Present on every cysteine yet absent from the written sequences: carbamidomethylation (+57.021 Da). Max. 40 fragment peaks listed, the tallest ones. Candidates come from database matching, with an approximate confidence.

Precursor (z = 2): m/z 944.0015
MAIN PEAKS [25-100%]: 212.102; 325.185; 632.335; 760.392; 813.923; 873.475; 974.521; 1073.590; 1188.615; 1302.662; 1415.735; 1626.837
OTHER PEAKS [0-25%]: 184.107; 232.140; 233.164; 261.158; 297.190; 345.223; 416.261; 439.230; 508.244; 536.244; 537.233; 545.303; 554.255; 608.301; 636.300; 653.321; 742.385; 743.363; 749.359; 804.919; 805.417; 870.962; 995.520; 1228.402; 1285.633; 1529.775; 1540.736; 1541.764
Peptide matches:
1. FLPNLNDVTLQSEALGR	99%
Calculated mass: 1885.9898 Da | Mass error: -0.7 ppm | Explained intensity: 90% | Bond coverage: 14 of 16
Fragment matches:
* 184.107 = int PN-CO
* 212.102 = int PN
* 232.140 = y2
* 233.164 = a2
* 261.158 = b2
* 325.185 = int LPN
* 345.223 = y3
* 416.261 = y4
* 439.230 = int PNLN
* 545.303 = y5
* 554.255 = int PNLND
* 632.335 = y6
* 653.321 = int PNLNDV
* 742.385 = y7-H2O
* 743.363 = y7-NH3
* 760.392 = y7
* 804.919 = y15-H2O 2+
* 805.417 = y15-NH3 2+
* 813.923 = y15 2+
* 873.475 = y8
* 974.521 = y9
* 1073.590 = y10
* 1188.615 = y11
* 1285.633 = y12-NH3
* 1302.662 = y12
* 1415.735 = y13
* 1529.775 = y14
* 1626.837 = y15

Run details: Proteins were cut into peptides with trypsin. Fragmentation was carried out by HCD, with Q Exactive as the instrument.